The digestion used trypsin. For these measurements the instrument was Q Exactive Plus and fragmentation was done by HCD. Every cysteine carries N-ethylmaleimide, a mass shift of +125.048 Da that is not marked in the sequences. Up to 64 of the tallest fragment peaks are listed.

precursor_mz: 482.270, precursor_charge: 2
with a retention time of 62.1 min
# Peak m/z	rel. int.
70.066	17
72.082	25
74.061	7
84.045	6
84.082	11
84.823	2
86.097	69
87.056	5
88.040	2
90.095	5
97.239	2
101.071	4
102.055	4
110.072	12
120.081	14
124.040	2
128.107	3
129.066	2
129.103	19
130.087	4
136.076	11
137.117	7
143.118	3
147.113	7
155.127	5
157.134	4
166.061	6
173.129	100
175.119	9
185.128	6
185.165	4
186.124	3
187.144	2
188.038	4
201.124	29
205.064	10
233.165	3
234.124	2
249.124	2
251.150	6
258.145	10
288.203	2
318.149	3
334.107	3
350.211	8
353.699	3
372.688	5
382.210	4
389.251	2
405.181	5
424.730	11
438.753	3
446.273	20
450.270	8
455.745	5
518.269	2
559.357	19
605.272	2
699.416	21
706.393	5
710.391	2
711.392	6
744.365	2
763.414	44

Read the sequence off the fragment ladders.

For the precursor at m/z 482.270 in charge state 2+, the neutral mass is 962.525 Da.

We read the y series from the C-terminus, starting from water plus a proton (19.018):
y1 175.119: +156.101 = R
y2 288.203: +113.084 = L/I
y3 389.251: +101.048 = T
y4 446.273: +57.022 = G
y5 559.357: +113.084 = L/I
y6 706.393: +147.036 = M(+15.99)
y7 763.414: +57.021 = G
What is left from the last y ion to MH+: 200.12 = possibly L/I + S, or T + V

b series, reading in from the N-terminus, initial value a proton (1.007):
b2 201.124: +200.117 = possibly L/I + S, or T + V
b3 258.145: +57.021 = G
b4 405.181: +147.036 = M(+15.99)
b5 518.269: +113.088 = L/I

Partial sequence: [gap 200.117]GM(ox)LGTLR. Leu and Ile weigh the same, so both are written L.

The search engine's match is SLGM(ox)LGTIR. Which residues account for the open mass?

SL accounts for the 200.117 gap (calc. 200.116).
Whole peptide: calculated 962.522 Da, measured 962.525.

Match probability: 99%
Explained peaks: {"173.129": "a2", "86.097": "imm. L/I", "763.414": "y7", "201.124": "b2", "699.416": "y7-CH4SO", "446.273": "y4", "559.357": "y5", "205.064": "internal-GM(ox)", "258.145": "b3", "175.119": "y1", "350.211": "y7-CH4SO 2+", "450.270": "p-CH4SO 2+", "74.061": "imm. T", "706.393": "y6", "405.181": "b4", "382.210": "y7 2+", "438.753": "y8 2+", "318.149": "internal-LGM(ox)", "353.699": "y6 2+", "389.251": "y3", "518.269": "b5", "288.203": "y2"}